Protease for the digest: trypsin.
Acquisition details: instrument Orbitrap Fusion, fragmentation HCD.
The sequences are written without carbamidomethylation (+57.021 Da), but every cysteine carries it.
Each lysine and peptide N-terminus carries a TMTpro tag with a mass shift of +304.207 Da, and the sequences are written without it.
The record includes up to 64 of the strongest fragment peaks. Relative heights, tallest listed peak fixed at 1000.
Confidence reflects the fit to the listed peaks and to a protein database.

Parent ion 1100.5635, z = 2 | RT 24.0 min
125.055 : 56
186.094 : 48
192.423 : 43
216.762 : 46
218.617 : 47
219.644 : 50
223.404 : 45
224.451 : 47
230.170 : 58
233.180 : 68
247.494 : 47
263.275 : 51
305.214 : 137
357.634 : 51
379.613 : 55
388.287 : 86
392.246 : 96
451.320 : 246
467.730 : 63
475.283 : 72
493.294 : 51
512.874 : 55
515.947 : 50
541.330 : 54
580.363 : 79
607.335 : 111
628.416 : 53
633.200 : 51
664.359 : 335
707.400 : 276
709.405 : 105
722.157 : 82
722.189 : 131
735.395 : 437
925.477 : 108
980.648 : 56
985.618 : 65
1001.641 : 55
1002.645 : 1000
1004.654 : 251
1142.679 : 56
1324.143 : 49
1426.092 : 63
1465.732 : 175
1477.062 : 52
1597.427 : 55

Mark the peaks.
ion	m/z
y1+	451.32
y2+	580.36
y3+	709.41
y5+	925.48
y11+	1465.73
b1+	392.25
b2+	493.29
b3+	607.34
b4+	664.36
b5+	735.40
b2-H2O+	475.28
a5+	707.40
whole tag	305.21

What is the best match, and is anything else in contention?
STNGAPGSVAESEEEK, 99%

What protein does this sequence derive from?
Zinc finger protein 385B (Zfp385b, A0A8I5Y545), residues 292 to 307.

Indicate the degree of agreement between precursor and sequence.
The calculated m/z is 1100.5649, so the error is -1.3 ppm.

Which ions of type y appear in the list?
y1, y2, y3, y5 and y11.